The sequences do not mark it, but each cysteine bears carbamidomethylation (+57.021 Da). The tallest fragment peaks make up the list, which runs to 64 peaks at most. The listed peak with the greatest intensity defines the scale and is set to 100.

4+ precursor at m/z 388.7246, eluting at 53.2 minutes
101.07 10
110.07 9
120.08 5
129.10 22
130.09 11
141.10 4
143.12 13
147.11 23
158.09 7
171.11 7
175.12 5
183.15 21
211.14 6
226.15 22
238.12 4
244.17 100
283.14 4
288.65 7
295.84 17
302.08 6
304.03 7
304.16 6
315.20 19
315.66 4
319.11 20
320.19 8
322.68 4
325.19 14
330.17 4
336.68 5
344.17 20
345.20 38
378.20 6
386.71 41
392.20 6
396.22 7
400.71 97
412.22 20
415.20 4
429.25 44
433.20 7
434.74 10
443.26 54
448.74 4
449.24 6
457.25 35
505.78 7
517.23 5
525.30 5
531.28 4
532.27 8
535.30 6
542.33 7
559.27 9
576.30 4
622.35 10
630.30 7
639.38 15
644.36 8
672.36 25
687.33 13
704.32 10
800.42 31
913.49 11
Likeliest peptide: LGINHHQIPINAPK (confidence 99%)
Elemental formula: C70H114N22O18
Calculated mass: 1550.8681 Da
Mass error: +0.7 ppm
Cleavages seen: 10 of 13
Protein match: Catalase (katA, A0AAI8ML34)
Organism: Helicobacter cinaedi
Stretches of unproven order: L1-G2, I3-H5
Peaks accounted for: 101.07 is immonium Q; 110.07 is immonium H; 129.10 is y1-H2O; 130.09 is y1-NH3; 143.12 is a2; 147.11 is y1; 171.11 is b2; 183.15 is int. IP-CO; 211.14 is int. IP; 226.15 is y2-H2O; 244.17 is y2; 283.14 is int. NAP; 315.20 is y3; 320.19 is y6^2+; 325.19 is int. PIN; 336.68 is b6^2+; 392.20 is b7-NH3^2+; 396.22 is int. PINA; 400.71 is b7^2+; 412.22 is y4-NH3; 429.25 is y4; 448.74 is b8-NH3^2+; 457.25 is b8^2+; 505.78 is b9^2+; 517.23 is int. NHHQ; 525.30 is y5-NH3; 535.30 is b5; 542.33 is y5; 622.35 is y6-NH3; 639.38 is y6; 644.36 is a6; 672.36 is b6; 800.42 is b7; 913.49 is b8

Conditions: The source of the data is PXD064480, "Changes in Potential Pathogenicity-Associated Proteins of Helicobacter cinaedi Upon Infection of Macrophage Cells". Organism: Helicobacter cinaedi CCUG 18818 = ATCC BAA-847. Recorded for this sample: strain: ATCC BAA-847. Cleaved with trypsin. The data come from Q Exactive HF.